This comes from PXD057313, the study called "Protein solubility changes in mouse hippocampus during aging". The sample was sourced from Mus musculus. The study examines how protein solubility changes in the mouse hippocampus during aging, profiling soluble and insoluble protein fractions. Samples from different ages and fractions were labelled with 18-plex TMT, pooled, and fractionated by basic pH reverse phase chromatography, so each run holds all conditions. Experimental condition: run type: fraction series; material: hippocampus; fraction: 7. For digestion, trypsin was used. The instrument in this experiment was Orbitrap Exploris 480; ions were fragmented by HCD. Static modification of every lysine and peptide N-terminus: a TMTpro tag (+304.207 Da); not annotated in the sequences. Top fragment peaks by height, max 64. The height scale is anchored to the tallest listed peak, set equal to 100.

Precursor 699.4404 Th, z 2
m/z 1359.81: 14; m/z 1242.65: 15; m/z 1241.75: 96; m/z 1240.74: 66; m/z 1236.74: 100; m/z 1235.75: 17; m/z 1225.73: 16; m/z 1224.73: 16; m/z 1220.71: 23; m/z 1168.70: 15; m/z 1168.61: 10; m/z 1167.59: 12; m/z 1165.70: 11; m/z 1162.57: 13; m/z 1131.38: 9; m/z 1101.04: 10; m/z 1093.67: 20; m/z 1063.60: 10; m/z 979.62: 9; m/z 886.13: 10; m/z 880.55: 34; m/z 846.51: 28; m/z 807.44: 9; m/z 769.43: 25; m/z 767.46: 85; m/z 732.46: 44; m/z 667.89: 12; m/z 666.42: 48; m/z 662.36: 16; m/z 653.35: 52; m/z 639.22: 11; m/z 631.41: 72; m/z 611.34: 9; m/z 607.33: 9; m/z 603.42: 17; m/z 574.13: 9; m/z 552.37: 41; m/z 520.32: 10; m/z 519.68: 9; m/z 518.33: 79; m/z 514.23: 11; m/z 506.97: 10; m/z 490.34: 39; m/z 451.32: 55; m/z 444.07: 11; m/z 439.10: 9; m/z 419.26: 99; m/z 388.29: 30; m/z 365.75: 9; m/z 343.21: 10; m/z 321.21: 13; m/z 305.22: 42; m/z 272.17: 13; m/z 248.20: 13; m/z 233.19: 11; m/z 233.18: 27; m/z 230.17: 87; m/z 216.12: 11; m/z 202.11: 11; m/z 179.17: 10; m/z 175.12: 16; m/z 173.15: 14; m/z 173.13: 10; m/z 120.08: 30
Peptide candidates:
#1 NVLTNTK (0.99)
Modified residues: only the fixed ones | Theoretical neutral mass: 1396.8535 Da | Mass error: +9.1 ppm | Share of listed intensity explained: 41% | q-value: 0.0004 | Observed mass: 1396.866 Da | Stretches of unproven order: none
Peak labels: 419.26 is b1, 767.46 is y4, 518.33 is b2, 631.41 is b3, 451.32 is y1, 666.42 is y3, 732.46 is b4, 305.22 is whole tag, 552.37 is y2, 490.34 is a2, 880.55 is y5, 846.51 is b5, 603.42 is a3, 979.62 is y6